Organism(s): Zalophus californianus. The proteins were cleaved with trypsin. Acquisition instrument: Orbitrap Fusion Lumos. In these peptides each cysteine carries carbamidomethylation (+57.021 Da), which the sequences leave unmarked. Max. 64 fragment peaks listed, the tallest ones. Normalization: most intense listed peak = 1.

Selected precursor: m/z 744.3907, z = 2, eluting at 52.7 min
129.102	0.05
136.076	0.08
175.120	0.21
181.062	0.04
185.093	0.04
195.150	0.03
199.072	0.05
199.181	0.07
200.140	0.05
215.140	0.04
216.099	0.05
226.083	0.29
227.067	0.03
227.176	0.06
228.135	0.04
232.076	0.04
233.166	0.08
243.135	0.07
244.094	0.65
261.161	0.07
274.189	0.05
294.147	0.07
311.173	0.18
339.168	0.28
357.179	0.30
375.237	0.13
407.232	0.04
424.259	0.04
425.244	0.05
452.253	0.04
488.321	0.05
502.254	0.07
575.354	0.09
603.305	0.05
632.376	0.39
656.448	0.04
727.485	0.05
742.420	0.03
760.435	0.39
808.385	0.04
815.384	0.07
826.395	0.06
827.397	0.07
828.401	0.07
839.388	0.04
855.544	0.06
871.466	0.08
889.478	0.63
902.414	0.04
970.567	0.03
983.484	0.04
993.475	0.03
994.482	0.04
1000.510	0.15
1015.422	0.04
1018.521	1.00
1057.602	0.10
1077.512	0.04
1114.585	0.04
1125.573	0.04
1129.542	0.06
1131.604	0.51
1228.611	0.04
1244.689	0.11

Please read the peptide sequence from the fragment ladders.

Precursor neutral mass is 1486.767 Da (m/z 744.3907, charge state 2+).

From the C-terminus, the y series, with water plus one proton (19.018) as its origin:
y1 175.120: +156.102 = R
y2 274.189: +99.069 = V
y3 375.237: +101.048 = T
y4 488.321: +113.084 = L/I
y5 575.354: +87.033 = S
y6 632.376: +57.022 = G
y7 760.435: +128.059 = Q
y8 889.478: +129.043 = E
y9 1018.521: +129.043 = E
y10 1131.604: +113.083 = L/I
y11 1244.689: +113.085 = L/I
Subtracting the last y ion from MH+: 243.09 = a gap, perhaps D + Q, or E + N, or G + W

From the N-terminus, the b series, with one proton (1.007) as its origin:
b2 244.094: +243.087 = a gap, perhaps D + Q, or E + N, or G + W
b3 357.179: +113.085 = L/I

From these steps alone: <243.087>LLEEQGSLTVR. Mass does not tell L from I, so L stands for either.

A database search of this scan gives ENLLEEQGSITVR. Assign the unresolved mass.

- EN: calculated 243.086, observed 243.087
The whole peptide comes to 1486.763 Da, against 1486.767 measured.

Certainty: 99%
Peak annotations: 175.120 is y1; 199.181 is LL-CO internal; 200.140 is NL-CO internal; 215.140 is IT internal; 216.099 is a2; 226.083 is b2-H2O; 227.067 is b2-NH3; 227.176 is LL internal; 228.135 is NL internal; 243.135 is LE internal; 244.094 is b2; 274.189 is y2; 339.168 is b3-H2O; 357.179 is b3; 375.237 is y3; 452.253 is b4-H2O; 488.321 is y4; 575.354 is y5; 632.376 is y6; 742.420 is y7-H2O; 760.435 is y7; 839.388 is b7-NH3; 871.466 is y8-H2O; 889.478 is y8; 1000.510 is y9-H2O; 1018.521 is y9; 1114.585 is y10-NH3; 1131.604 is y10; 1244.689 is y11